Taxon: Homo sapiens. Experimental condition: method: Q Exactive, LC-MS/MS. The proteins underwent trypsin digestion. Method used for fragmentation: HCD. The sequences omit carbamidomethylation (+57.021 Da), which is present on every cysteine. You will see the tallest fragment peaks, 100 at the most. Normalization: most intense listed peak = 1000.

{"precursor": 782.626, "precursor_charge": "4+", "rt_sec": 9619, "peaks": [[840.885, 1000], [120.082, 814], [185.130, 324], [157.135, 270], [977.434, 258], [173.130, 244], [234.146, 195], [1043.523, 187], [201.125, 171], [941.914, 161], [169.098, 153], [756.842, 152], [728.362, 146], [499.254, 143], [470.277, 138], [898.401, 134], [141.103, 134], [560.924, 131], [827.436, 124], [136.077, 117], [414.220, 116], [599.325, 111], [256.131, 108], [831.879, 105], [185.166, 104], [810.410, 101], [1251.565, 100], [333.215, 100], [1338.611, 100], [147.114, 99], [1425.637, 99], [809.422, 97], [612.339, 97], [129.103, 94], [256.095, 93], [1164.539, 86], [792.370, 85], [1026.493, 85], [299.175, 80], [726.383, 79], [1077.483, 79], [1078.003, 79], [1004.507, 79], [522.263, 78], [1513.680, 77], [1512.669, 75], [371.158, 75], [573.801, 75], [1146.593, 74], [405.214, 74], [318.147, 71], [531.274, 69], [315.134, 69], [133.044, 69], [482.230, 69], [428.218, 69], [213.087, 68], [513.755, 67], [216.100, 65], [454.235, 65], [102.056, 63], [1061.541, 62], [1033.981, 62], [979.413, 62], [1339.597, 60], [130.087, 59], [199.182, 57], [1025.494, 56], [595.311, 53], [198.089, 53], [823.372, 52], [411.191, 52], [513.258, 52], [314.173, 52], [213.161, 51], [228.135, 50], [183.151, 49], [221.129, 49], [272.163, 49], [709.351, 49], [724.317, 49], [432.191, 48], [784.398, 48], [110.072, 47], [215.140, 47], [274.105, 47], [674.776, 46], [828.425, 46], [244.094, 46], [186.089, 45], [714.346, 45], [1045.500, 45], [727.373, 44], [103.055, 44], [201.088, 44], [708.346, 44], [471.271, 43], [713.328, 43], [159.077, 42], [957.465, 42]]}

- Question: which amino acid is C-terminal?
  Lysine, written K.

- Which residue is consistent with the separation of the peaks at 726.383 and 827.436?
  Observed difference: 101.053. Matching residue: threonine (T). Residue mass: 101.048.

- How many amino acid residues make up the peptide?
  29 residues.

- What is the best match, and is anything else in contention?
  LAQ[+0.9840]NALNTFSIASDPASSSSCYLEEHVSK
How sure: fairly high, 95%
Not ruled out: LAQN[+0.9840]ALNTFSIASDPASSSSCYLEEHVSK - very low, 5%
Too few site-determining ions to place the modification firmly.

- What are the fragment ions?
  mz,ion
147.114,y1
234.146,y2
333.215,y3
470.277,y4
599.325,y5
728.362,y6
1004.507,y8
1164.539,y9
1251.565,y10
1338.611,y11
1425.637,y12
713.328,y12^2+
1512.669,y13
756.842,y13^2+
792.370,y14^2+
840.885,y15^2+
560.924,y15^3+
898.401,y16^2+
941.914,y17^2+
977.434,y18^2+
1033.981,y19^2+
1077.483,y20^2+
185.130,b2
314.173,b3
428.218,b4
499.254,b5
612.339,b6
726.383,b7
827.436,b8
1061.541,b10
129.103,y1-H2O
130.087,y1-NH3
831.879,y15-H2O^2+
411.191,b4-NH3
482.230,b5-NH3
595.311,b6-NH3
709.351,b7-NH3
809.422,b8-H2O
810.410,b8-NH3
957.465,b9-NH3
1043.523,b10-H2O
157.135,a2
141.103,int PA-CO
159.077,int AS
169.098,int PA
173.130,int SI-CO
186.089,int NA
198.089,int NT-H2O
201.088,int AQ[+0.9840]
201.125,int SI
213.087,int DP
216.100,int NT
228.135,int LN
244.094,int Q[+0.9840]N
256.095,int ASD-H2O
256.131,int PAS
272.163,int SIA
274.105,int ASD
299.175,int NAL
315.134,int AQ[+0.9840]N
371.158,int ASDP
102.056,imm E
110.072,imm H
120.082,imm F
133.044,imm C(cam)
136.077,imm Y
1513.680,y13 isotope

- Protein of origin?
  Cytochrome P450 1A2 (CYP1A2, P05177), residues 139 to 167.

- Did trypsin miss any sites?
  None were missed.

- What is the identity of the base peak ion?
  Peak at m/z 840.885, assigned y15^2+: the last 15 residues (PASSSSCYLEEHVSK), charge 2+.